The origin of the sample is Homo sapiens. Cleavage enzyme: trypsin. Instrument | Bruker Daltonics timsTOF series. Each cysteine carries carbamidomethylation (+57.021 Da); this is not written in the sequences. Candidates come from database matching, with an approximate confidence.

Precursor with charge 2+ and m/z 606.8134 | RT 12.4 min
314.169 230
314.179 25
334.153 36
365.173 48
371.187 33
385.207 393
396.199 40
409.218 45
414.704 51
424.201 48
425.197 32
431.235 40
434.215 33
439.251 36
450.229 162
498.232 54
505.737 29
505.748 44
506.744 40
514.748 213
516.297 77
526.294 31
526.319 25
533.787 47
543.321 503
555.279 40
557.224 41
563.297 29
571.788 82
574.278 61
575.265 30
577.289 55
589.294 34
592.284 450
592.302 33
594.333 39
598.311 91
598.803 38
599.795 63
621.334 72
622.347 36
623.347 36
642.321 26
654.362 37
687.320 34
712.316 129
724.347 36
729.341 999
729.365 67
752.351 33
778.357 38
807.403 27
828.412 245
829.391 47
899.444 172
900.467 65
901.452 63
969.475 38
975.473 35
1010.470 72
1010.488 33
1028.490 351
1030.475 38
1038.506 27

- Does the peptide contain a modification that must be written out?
  No, there is none to report.

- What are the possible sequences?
  1. AIEAVHNTAMR, 90%

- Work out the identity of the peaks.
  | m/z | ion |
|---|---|
| 314.169 | b3 |
| 365.173 | y6++ |
| 385.207 | b4 |
| 414.704 | y7++ |
| 450.229 | y8++ |
| 505.748 | y9-H2O++ |
| 514.748 | y9++ |
| 574.278 | y5-H2O |
| 575.265 | y5-NH3 |
| 592.284 | y5 |
| 621.334 | b6 |
| 712.316 | y6-NH3 |
| 729.341 | y6 |
| 828.412 | y7 |
| 899.444 | y8 |
| 1010.488 | y9-H2O |
| 1028.490 | y9 |
| 1038.506 | b10 |

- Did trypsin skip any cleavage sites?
  Missed cleavages: none.